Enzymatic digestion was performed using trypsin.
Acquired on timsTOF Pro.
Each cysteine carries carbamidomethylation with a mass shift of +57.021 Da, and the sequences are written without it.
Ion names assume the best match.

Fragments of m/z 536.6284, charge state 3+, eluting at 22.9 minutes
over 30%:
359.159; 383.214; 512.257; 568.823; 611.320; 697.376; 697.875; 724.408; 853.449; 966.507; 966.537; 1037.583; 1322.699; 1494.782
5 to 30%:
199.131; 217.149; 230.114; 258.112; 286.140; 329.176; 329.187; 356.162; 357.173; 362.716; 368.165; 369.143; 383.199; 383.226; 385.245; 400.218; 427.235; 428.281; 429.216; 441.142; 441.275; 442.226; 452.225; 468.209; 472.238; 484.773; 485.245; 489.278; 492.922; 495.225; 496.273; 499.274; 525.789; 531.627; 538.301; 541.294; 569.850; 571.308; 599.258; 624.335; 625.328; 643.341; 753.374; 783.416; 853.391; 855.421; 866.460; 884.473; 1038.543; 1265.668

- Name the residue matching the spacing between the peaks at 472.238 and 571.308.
  Subtraction gives 99.070, which matches the residue mass of valine (V) (99.068).

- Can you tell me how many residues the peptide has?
  Residue count: 15.

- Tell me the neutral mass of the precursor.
  That works out to 1606.863 Da: (m/z − 1.00728) × 3.

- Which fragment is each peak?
  * 230.114 = internal-TAG
* 286.140 = internal-GEV
* 383.214 = y3+
* 427.235 = y7++
* 472.238 = b5+
* 495.225 = y4-NH3+
* 512.257 = y4+
* 568.823 = y10++
* 571.308 = b6+
* 611.320 = y5+
* 624.335 = b7-H2O+
* 697.376 = y13++
* 697.875 = y13++ M+1
* 724.408 = y6+
* 853.449 = y7+
* 866.460 = b9-H2O+
* 884.473 = b9+
* 966.537 = y8+
* 1037.583 = y9+
* 1265.668 = y11+
* 1322.699 = y12+
* 1494.782 = y14+

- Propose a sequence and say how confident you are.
  * LTAGEVALELVEHAR (99%)

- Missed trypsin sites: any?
  No, none.

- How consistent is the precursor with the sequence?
  Theory gives m/z 536.6299; the error is then -2.8 ppm.

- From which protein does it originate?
  PfkB domain protein (Amuc_0075, B2ULD1), residues 148 to 162.

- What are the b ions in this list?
  b5, b6 and b9.